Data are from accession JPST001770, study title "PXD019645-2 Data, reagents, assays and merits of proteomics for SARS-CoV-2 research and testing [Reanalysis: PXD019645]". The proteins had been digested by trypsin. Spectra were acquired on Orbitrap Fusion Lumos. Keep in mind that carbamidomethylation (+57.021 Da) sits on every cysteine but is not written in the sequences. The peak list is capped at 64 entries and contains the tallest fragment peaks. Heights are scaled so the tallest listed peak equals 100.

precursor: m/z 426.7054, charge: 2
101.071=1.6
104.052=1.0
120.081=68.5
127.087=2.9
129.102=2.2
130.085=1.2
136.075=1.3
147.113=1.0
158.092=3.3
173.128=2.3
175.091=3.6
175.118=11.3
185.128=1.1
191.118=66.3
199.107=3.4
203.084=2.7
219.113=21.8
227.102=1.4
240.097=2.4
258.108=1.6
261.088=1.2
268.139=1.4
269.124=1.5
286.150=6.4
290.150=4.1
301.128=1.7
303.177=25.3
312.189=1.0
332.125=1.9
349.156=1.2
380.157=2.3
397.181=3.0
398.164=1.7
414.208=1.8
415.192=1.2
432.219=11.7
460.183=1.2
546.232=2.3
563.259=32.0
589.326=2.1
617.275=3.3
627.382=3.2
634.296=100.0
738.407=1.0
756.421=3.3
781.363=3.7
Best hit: AFAMEQR
Probability correct: 99%
Mods: none | Formula: C36H57N11O11S | Error: +0.3 ppm | Matched intensity: 90% | Neutral mass: 851.396 Da | Residues the ladder does not order: none
Interpreted peaks: 101.071 = imm. Q | 104.052 = imm. M | 120.081 = imm. F | 158.092 = y1-NH3 | 175.091 = int AM-CO | 175.118 = y1 | 191.118 = a2 | 203.084 = int AM | 219.113 = b2 | 240.097 = int EQ-H2O | 258.108 = int EQ | 261.088 = int ME | 286.150 = y2-NH3 | 290.150 = b3 | 303.177 = y2 | 332.125 = int AME | 414.208 = y3-H2O | 415.192 = y3-NH3 | 432.219 = y3 | 460.183 = int AMEQ | 546.232 = y4-NH3 | 563.259 = y4 | 617.275 = y5-NH3 | 634.296 = y5 | 781.363 = y6